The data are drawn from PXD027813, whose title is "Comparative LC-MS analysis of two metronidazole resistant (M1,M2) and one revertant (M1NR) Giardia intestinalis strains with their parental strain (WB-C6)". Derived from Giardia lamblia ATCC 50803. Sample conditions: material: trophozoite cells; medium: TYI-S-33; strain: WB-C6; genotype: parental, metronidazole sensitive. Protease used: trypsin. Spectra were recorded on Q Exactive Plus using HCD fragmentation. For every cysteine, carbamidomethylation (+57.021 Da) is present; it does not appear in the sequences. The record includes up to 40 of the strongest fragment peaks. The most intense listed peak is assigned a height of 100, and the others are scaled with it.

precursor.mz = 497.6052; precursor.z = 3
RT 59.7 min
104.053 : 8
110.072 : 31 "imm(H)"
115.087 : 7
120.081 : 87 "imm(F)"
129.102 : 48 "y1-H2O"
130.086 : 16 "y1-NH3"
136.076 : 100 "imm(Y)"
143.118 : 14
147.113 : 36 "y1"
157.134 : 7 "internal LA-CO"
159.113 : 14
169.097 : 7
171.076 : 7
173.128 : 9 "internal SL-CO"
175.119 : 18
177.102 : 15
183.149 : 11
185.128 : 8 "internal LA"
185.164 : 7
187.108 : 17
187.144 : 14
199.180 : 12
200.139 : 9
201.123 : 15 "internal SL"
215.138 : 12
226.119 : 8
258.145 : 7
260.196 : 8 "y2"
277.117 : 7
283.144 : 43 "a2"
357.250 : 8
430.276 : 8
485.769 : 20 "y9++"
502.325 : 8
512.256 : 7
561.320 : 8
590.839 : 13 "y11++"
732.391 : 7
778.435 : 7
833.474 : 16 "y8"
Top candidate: YFPLHSSLASQIK
Confidence: 90%
Calculated monoisotopic mass: 1489.7929 Da
Explained intensity: 65%
Residues the ladder does not order: Y1-F2, P3-L4, S6-Q11